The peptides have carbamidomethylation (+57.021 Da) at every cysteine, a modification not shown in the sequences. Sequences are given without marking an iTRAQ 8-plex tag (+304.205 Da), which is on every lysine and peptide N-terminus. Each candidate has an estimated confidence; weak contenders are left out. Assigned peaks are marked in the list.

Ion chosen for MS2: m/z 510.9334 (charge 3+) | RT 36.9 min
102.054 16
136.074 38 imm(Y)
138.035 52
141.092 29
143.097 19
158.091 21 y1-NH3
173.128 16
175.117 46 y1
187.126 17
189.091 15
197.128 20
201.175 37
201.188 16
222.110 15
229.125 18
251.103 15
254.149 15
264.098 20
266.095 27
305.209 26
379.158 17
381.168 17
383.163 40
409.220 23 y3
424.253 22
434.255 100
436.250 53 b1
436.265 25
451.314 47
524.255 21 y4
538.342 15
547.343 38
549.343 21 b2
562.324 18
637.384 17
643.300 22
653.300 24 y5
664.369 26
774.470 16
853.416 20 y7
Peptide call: MIESLEDYAR
Reliability: confident
Chemical formula: C59[13C]7H107N16[15N]O22S | Backbone bonds with an ion: 7 of 9 | Precursor neutral mass: 1529.778 Da | Stretches of unproven order: S4-L5, Y8-A9

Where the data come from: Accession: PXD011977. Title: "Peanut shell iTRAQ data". The sample originates from Arachis hypogaea. Proteomic identification and quantitation of peanut shells under different treatment conditions. Samples were iTRAQ-labelled, pooled into two multiplexed sets, and each set was separated into high-pH reversed-phase fractions analysed by LC-MS/MS. Sample details: run type: fraction series; material: shell; extract: high-pH reversed-phase peptide fraction; itraq channels: mixed treatment conditions. enzyme=trypsin. Spectra from TripleTOF 5600.